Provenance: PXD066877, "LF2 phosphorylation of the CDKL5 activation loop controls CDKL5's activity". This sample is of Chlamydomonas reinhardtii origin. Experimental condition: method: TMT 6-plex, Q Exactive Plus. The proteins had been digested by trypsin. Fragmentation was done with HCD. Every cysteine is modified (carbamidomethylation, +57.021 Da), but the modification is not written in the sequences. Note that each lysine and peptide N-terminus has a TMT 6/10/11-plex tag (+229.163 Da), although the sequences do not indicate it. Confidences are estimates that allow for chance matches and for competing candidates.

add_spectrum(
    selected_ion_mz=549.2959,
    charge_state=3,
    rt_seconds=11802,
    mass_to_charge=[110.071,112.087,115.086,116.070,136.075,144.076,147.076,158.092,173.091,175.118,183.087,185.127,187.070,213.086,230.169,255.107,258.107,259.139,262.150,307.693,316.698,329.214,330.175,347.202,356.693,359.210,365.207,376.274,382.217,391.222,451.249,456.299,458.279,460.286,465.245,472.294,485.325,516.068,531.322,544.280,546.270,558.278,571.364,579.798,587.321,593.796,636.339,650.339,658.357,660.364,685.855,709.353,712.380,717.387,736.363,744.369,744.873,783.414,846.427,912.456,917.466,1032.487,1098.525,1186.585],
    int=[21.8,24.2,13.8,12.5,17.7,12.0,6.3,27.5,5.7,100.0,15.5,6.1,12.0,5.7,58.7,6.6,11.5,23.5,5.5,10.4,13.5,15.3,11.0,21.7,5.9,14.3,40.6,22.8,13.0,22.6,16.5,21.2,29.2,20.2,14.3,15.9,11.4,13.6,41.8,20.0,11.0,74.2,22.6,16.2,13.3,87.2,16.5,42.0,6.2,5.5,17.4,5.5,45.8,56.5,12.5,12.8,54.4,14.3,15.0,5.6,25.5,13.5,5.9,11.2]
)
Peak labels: y1 +R 175.118, y3 +AT 347.202, y4 +L 460.286, y5 +A 531.322, y6 +E 660.364, y7 +G 717.387, y8 +E 846.427, y9 +A 917.466, y10 +D 1032.487, b2 +LD 458.279, b3^2+ +R 307.693, b4^2+ +D 365.207, b6^2+ +AE 465.245, b8^2+ +GE 558.278, b9 +A 1186.585, b9^2+ 593.796, b10^2+ +L 650.339, b11^2+ +A 685.855, y1-17 158.092, y2-17 259.139, y3-17 330.175, b4-17 712.380, b4-17^2+ 356.693, b5-17 783.414, b6-17 912.456, b8-17 1098.525, AT internal 173.091, AL internal 185.127, DA internal 187.070, AEG internal 258.107, Imm-R-17 112.087, tag ion 230.169
Leading candidate: LDRDAEGEALATR (0.99)
Monoisotopic mass: 1644.8634 Da | Precursor error: +1.5 ppm | Explained intensity: 64% | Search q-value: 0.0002 | Protein match: NB-ARC domain-containing protein (CHLRE_17g706250v5, A0A2K3CPB8)